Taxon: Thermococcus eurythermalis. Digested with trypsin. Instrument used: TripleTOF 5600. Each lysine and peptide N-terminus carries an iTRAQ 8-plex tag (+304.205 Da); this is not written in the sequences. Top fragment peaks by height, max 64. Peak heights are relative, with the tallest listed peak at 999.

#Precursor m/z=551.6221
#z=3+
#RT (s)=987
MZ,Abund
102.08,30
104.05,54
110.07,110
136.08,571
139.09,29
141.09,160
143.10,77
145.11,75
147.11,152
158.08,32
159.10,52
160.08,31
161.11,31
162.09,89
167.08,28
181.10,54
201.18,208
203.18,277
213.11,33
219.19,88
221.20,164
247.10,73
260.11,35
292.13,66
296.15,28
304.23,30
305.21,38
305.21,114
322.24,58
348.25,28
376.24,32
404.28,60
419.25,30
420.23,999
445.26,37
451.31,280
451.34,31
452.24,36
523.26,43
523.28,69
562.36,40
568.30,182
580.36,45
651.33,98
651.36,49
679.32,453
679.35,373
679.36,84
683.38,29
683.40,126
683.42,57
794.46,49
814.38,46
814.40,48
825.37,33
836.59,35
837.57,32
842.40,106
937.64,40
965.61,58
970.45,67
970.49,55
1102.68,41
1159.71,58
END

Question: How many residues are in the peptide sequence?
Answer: Length: 8 residues.

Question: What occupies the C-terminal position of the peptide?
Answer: The residue is lysine (K).

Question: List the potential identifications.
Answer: DMQYQMTK
Confidence: confident, 99%
Other possibilities: nothing close

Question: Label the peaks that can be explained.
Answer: 451.31 = y1 | 683.40 = y3 | 420.23 = b1 | 679.35 = b3 | 842.40 = b4 | 970.45 = b5 | 825.37 = b4-NH3 | 523.28 = a2 | 651.33 = a3 | 814.40 = a4 | 260.11 = internal-MQ | 292.13 = internal-QY | 104.05 = imm. M | 136.08 = imm. Y | 305.21 = cleaved tag